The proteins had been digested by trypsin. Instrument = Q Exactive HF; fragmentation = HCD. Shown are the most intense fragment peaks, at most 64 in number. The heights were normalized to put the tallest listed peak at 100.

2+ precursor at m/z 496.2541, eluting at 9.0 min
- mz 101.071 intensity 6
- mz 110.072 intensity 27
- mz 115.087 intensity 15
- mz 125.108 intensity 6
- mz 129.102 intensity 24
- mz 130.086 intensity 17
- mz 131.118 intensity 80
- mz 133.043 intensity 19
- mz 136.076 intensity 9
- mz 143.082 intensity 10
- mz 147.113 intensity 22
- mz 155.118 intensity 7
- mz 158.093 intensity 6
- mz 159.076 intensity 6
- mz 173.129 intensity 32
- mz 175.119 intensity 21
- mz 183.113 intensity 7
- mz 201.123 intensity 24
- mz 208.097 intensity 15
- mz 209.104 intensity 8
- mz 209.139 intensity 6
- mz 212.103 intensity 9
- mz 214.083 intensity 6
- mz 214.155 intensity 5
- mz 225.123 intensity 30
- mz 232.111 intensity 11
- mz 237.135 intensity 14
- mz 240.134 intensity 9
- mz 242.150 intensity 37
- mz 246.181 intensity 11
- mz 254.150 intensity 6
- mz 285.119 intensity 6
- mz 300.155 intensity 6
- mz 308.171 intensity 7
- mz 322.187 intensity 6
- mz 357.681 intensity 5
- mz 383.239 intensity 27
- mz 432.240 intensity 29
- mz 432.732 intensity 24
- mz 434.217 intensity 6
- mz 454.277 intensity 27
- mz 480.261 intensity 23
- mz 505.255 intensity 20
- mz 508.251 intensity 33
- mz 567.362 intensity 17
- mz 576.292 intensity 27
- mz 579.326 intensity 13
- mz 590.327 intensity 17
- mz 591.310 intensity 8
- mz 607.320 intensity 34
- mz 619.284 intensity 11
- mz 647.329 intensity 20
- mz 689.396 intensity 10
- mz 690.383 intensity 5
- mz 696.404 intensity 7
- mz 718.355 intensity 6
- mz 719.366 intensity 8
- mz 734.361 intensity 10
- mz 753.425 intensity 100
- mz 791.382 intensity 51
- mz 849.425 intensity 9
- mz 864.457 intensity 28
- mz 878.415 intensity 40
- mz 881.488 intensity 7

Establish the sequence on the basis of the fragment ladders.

For the precursor at m/z 496.2541 in charge state 2+, the neutral mass is 990.494 Da.

Here is the y series, read from the C-terminus and starting from water plus a proton (19.018):
y1 175.119: +156.101 = R
y3 434.217: +259.098 = maybe C(+57.02) + V, or M + Q; order not shown
y4 505.255: +71.038 = A
y5 576.292: +71.037 = A
y6 647.329: +71.037 = A
y7 734.361: +87.032 = S
y8 791.382: +57.021 = G
y9 878.415: +87.033 = S
Gap between the last y ion and the whole peptide (MH+): 113.09 = L/I

These singly charged ions give only part of the sequence: LSGSAAA<259.098>R. L = Leu or Ile.

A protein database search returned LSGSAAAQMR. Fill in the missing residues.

Gap 259.098 -> QM (259.099)
Calculated mass 990.492 Da; observed 990.494 Da.

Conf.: very high, 99%
Annotated peaks: imm(Q) 101.071 | y1-NH3 158.093 | a2 173.129 | y1 175.119 | b2-H2O 183.113 | b2 201.123 | b3-H2O 240.134 | y3 434.217 | y4 505.255 | y5 576.292 | y6 647.329 | y7 734.361 | y8 791.382 | y9 878.415